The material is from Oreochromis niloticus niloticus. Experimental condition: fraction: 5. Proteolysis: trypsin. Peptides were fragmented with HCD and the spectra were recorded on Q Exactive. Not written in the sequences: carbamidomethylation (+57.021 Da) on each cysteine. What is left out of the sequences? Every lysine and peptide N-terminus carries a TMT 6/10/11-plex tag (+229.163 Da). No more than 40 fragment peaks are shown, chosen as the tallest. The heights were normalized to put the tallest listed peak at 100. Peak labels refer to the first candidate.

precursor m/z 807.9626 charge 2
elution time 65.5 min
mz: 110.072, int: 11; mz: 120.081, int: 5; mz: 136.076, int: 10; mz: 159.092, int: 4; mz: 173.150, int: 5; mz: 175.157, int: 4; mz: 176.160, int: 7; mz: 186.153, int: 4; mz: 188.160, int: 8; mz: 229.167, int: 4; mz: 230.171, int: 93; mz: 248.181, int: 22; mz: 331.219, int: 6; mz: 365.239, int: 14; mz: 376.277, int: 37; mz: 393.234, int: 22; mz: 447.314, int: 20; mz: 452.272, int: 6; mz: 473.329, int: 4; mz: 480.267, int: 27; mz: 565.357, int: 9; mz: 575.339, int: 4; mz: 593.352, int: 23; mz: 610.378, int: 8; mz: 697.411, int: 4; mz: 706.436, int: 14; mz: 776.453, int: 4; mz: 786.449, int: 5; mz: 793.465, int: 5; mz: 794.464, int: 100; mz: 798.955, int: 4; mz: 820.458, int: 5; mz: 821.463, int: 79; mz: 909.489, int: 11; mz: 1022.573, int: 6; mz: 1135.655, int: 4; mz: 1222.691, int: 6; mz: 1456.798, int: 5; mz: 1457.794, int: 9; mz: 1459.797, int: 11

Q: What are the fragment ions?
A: {"376.28": "y1+", "447.31": "y2+", "610.38": "y3+", "697.41": "y4+", "794.46": "y5+", "909.49": "y6+", "1022.57": "y7+", "1135.66": "y8+", "1222.69": "y9+", "393.23": "b1+", "480.27": "b2+", "593.35": "b3+", "706.44": "b4+", "821.46": "b5+", "776.45": "y5-H2O+", "575.34": "b3-H2O+", "365.24": "a1+", "452.27": "a2+", "565.36": "a3+", "793.47": "a5+", "798.96": "prec-H2O++", "136.08": "imm(Y)", "230.17": "whole tag"}

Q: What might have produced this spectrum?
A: YSLLDPSYAK
Estimated confidence: very strong

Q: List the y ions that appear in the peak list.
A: y1, y2, y3, y4, y5, y6, y7, y8 and y9.

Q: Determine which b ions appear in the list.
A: b1, b2, b3, b4 and b5.

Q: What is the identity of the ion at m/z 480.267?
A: That peak, m/z 480.267, is b2+: the first 2 residues (YS), charge 1+.

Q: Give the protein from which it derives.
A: Dolichyl-diphosphooligosaccharide--protein glycosyltransferase subunit STT3A (STT3A, A0A669EXS3), residues 354 to 363.